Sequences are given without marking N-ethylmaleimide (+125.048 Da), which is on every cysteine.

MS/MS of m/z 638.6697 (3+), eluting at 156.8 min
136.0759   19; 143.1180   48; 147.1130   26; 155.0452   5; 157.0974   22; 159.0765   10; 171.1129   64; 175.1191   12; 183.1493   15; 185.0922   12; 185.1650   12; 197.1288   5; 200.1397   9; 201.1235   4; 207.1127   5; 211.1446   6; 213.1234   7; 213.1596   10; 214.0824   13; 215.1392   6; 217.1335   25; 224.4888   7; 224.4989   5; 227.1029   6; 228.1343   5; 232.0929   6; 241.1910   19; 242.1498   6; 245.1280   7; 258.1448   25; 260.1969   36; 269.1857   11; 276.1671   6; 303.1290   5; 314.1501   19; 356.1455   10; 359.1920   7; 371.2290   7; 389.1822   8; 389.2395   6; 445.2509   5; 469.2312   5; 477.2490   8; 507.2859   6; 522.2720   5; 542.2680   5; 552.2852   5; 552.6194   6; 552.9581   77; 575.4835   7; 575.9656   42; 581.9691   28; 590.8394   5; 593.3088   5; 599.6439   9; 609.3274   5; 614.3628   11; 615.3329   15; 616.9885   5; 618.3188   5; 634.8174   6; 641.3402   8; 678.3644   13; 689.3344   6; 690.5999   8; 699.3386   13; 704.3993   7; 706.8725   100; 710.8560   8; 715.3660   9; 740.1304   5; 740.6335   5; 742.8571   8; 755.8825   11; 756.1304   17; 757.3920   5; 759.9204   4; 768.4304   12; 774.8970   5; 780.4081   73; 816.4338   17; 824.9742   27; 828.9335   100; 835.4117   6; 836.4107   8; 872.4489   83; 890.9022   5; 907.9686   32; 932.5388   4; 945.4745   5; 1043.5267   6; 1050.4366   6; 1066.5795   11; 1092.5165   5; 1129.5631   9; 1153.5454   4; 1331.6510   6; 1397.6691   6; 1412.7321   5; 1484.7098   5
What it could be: {"VASPFGGLGDRELPEELK": "confident"}
PTMs: none
Matched intensity: 60%
Organism: Drosophila melanogaster
Observed mass: 1912.987 Da
Stretches of unproven order: G7-L8, G9-D10, R11-L13, P14-E15
Fragment matches: 147.1130: y1 +K | 260.1969: y2 +L | 389.2395: y3 +E | 615.3329: y5 +PE | 507.2859: y8^2 +REL | 593.3088: y10^2 +GD | 678.3644: y12^2 +GL | 1412.7321: y13 +G | 706.8725: y13^2 | 780.4081: y14^2 +F | 828.9335: y15^2 +P | 552.9581: y15^3 | 872.4489: y16^2 +S | 581.9691: y16^3 | 907.9686: y17^2 +A | 171.1129: b2 +VA | 258.1448: b3 +S | 371.2290: y3-H2O | 143.1180: a2 | 157.0974: internal SP-CO | 159.0765: internal AS | 183.1493: internal LP-CO | 185.0922: internal SP | 211.1446: internal LP | 217.1335: internal PF-CO | 227.1029: internal PE | 228.1343: internal GGL | 245.1280: internal PF | 356.1455: internal PEE | 389.1822: internal SPFG | 469.2312: internal ELPE

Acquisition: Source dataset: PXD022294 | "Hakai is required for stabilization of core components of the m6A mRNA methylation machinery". The sample comes from Drosophila melanogaster. Experimental condition: strain: S2R+; material: cells; genotype: control knockdown (lacZ dsRNA). Proteins were proteolysed with trypsin. How were the spectra acquired? On Q Exactive Plus, using HCD.